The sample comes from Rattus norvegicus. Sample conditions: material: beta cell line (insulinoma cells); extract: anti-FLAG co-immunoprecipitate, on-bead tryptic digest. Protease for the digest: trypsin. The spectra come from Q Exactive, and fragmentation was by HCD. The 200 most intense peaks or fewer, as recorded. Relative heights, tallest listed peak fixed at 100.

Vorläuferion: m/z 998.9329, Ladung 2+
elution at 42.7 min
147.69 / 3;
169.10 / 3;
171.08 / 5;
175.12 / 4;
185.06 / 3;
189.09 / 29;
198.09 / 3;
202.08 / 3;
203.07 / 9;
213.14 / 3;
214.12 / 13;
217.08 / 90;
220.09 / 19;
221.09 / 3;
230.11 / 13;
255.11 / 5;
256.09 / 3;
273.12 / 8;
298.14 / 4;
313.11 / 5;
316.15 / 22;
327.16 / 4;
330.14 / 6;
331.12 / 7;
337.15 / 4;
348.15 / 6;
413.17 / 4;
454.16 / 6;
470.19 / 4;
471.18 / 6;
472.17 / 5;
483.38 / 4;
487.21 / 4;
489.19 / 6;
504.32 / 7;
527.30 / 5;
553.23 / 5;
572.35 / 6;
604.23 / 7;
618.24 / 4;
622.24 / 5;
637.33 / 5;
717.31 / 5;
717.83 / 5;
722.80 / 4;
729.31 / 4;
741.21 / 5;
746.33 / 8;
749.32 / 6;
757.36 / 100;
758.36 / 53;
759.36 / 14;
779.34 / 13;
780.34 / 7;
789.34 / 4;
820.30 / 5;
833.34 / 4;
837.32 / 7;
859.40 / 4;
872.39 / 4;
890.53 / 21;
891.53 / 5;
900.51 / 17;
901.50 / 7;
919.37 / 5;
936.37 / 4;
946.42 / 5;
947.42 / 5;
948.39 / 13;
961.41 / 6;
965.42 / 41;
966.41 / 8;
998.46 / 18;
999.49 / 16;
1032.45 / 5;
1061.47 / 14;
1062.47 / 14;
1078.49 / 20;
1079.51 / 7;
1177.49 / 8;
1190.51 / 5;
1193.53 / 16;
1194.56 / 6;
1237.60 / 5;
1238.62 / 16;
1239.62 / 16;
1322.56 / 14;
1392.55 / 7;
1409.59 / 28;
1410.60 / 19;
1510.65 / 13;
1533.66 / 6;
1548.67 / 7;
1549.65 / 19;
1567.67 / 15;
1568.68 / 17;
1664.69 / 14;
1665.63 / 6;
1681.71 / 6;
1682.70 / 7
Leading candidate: SEVNGTSEDIKSEGDTQSN
Posterior probability: 99%
Explained intensity: 51%
Backbone bonds with an ion: 14 of 18
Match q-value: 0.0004
Protein: Luc7-like protein (A0ABK0LUQ5)
Residues: 414-432
Taxon: Rattus norvegicus
Observed mass: 1995.851 Da
Order taken from the database: S1-E2, S12-G14, S18-N19
Fragment annotation:
mz,ion
220.09,y_2 +SN
348.15,y_3 +Q
837.32,y_8
965.42,y_9 +K
1078.49,y_10 +I
1193.53,y_11 +D
1322.56,y_12 +E
1409.59,y_13 +S
1510.65,y_14 +T
1567.67,y_15 +G
1681.71,y_16 +N
217.08,b_2 +SE
316.15,b_3 +V
487.21,b_5 +NG
919.37,b_9
1032.45,b_10 +I
717.31,b_14²⁺
1548.67,b_15 +D
202.08,y_2-H2O
203.07,y_2-NH3
330.14,y_3-H2O
331.12,y_3-NH3
604.23,y_6-NH3
820.30,y_8-NH3
947.42,y_9-H2O
948.39,y_9-NH3
1061.47,y_10-NH3
1392.55,y_13-NH3
1549.65,y_15-H2O
1664.69,y_16-NH3
946.42,y_18-H2O²⁺
298.14,b_3-H2O
413.17,b_4-NH3
470.19,b_5-NH3
189.09,a_2
214.12,internal VN
230.11,internal TQ
255.11,internal NGT-H2O
273.12,internal NGT
1410.60,y_13 isotope
1568.68,y_15 isotope